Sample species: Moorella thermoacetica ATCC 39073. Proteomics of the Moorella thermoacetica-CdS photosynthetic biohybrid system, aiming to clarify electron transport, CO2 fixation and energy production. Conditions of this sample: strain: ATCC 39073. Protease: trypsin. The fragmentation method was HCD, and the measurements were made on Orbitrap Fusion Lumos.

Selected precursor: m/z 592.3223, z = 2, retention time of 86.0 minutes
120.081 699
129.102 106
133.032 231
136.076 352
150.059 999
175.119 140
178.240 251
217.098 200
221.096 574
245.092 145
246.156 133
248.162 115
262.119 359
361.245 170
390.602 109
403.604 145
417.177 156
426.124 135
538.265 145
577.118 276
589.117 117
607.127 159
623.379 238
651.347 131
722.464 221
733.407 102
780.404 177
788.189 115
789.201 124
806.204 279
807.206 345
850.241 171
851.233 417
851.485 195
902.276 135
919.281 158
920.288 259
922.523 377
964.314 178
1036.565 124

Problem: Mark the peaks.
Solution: {"y2": 248.162, "y3": 361.245, "y5": 623.379, "y7": 851.485, "y8": 922.523, "y9": 1036.565, "b2": 262.119, "y1-H2O": 129.102, "b2-NH3": 245.092, "imm F": 120.081, "imm Y": 136.076}

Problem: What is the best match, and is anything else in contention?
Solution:
1. FNAEVYVLTK (0.99)

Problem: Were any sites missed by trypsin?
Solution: None were missed.

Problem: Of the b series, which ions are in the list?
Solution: b2.

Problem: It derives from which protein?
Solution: Elongation factor Tu (tuf, Q2RFP5), residues 311 to 320; the same sequence is also encoded elsewhere (other genes: 1).